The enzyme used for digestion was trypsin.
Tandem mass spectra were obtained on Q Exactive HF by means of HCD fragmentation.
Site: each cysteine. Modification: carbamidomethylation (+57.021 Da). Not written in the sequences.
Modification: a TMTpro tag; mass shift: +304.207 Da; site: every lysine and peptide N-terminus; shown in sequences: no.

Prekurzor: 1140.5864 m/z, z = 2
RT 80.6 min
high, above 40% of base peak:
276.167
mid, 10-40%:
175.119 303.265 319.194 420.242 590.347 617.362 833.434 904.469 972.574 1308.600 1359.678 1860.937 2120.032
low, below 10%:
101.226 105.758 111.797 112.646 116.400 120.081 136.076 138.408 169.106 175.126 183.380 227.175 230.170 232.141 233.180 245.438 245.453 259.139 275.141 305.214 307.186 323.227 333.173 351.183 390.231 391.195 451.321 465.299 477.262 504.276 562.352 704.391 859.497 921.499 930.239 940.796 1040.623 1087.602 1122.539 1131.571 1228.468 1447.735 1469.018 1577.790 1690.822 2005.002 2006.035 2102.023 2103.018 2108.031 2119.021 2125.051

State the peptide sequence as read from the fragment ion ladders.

The precursor is at m/z 1140.5864, its charge is 2+, and its neutral mass is 2279.158 Da.

y ladder (C-terminus first), start = water + proton (19.018):
y1 175.119: +156.101 = R
y2 276.167: +101.048 = T
y3 391.195: +115.028 = D
y4 504.276: +113.081 = L/I
y5 617.362: +113.086 = L/I
y7 859.497: +242.135 = possibly E + L/I (order not shown)
y8 972.574: +113.077 = L/I
y9 1087.602: +115.028 = D
y? 1447.735: +360.133 = a gap (residues unknown)
y? 1690.822: +243.087 = possibly D + Q, or E + N, or G + W (order not shown)
y? 1860.937: +170.115 = possibly A + V, or G + L/I (order not shown)
Remaining mass between the last y ion and MH+: 419.23 = D with the terminal +304.21

b ladder (N-terminus first), start = proton (1.007):
b1 420.242: +419.235 = D with the terminal +304.21
b2 477.262: +57.020 = G
b3 590.347: +113.085 = L/I
b4 704.391: +114.044 = N
b5 833.434: +129.043 = E
b6 904.469: +71.035 = A
b? 1122.539: +218.070 = possibly A + M(+15.99), or M + S (order not shown)
b? 1308.600: +186.061 = possibly W, or A + D, or E + G (order not shown)
b? 2005.002: +696.402 = a gap (residues unknown)
Step from the final b ion to the whole peptide (MH+ - H2O): 257.15 = possibly R + T (order not shown)

The complement of y 1087.602 lies 71.03 from b 1122.539: A

The steps fix DGLNEA<218.070>ADL<242.135>LLDTR, where a mass stands for residues that they leave open. L stands for leucine or isoleucine, which have the same mass.

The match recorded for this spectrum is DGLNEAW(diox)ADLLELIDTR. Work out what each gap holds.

- W(diox): calculated 218.069, observed 218.070
- LE: calculated 242.127, observed 242.135
Whole peptide: calculated 2279.161 Da, measured 2279.158.

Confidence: 90%
Ions assigned:
175.119: y1
276.167: y2
391.195: y3
504.276: y4
617.362: y5
859.497: y7
972.574: y8
1087.602: y9
1447.735: y12
1690.822: y14
1860.937: y16
420.242: b1
477.262: b2
590.347: b3
704.391: b4
833.434: b5
904.469: b6
1122.539: b7
1308.600: b9
2005.002: b15
259.139: y2-NH3
1359.678: y11-NH3
562.352: a3
227.175: int LL
305.214: cleaved tag